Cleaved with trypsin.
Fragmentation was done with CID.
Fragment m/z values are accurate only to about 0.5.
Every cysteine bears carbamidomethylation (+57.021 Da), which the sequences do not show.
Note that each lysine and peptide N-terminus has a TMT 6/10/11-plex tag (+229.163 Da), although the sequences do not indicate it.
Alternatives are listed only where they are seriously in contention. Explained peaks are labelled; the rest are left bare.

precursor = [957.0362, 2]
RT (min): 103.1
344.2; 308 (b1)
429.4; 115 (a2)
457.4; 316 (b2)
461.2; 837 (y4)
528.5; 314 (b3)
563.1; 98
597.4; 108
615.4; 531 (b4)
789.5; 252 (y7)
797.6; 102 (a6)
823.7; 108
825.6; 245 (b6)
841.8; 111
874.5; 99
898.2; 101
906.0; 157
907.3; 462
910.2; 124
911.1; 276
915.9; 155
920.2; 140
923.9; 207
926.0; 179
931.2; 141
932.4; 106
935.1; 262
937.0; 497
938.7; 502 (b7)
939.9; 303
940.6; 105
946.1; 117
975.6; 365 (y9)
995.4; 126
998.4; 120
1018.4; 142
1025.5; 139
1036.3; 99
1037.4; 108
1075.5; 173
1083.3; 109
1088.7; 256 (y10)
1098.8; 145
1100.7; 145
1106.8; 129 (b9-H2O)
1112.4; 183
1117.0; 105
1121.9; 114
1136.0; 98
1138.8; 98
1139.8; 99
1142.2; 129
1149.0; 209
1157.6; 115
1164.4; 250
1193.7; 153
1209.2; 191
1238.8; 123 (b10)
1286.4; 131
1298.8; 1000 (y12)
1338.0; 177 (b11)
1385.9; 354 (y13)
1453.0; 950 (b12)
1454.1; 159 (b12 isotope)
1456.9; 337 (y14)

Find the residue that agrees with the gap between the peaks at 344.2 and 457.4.
For a gap of 113.2, the match is leucine or isoleucine (L/I), with residue mass 113.1.

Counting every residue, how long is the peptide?
Length: 16 residues.

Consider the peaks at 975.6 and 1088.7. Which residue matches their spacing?
The gap is 113.1, which matches leucine or isoleucine (L/I), residue mass 113.1.

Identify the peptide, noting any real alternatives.
#1 NLASPLLSVNVDGTQR (very strong, 99%)

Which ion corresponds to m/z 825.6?
m/z 825.6 represents b6, namely the first 6 residues (NLASPL), charge 1+.

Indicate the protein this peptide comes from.
Propionyl-CoA carboxylase alpha chain, mitochondrial (Pcca, Q91ZA3), residues 593 to 608.

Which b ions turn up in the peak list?
b1, b2, b3, b4, b6, b7, b10, b11 and b12.

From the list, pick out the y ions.
y4, y7, y9, y10, y12, y13 and y14.